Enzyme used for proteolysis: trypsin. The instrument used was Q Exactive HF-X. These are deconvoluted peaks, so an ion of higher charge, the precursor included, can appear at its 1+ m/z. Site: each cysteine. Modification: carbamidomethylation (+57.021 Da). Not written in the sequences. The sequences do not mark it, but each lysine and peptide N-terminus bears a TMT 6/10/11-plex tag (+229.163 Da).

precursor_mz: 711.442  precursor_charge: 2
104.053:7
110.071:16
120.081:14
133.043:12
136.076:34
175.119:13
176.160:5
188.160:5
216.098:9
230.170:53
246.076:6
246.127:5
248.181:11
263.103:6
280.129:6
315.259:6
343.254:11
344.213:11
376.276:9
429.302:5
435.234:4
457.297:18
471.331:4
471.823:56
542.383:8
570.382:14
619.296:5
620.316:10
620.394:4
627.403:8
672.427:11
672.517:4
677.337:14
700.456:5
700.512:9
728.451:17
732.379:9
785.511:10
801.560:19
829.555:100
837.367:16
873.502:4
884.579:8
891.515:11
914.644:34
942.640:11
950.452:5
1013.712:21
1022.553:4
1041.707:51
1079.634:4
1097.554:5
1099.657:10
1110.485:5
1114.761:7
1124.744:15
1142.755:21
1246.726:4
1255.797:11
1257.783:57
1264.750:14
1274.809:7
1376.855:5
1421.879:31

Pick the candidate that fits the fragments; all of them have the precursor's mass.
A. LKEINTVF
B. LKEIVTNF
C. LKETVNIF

B (LKEIVTNF).

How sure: 98%
Fragment annotation: y2 = 280.129; y7 = 1079.634; b1 = 343.254; b2 = 700.512; b3 = 829.555; b4 = 942.640; b4^2 = 471.823; b5 = 1041.707; b6 = 1142.755; y2-NH3 = 263.103; b6-H2O = 1124.744; b7-NH3^2 = 620.394; a1 = 315.259; a2 = 672.517; a3 = 801.560; a4 = 914.644; a5 = 1013.712; a6 = 1114.761; prec = 1421.879; imm F = 120.081; whole tag = 230.170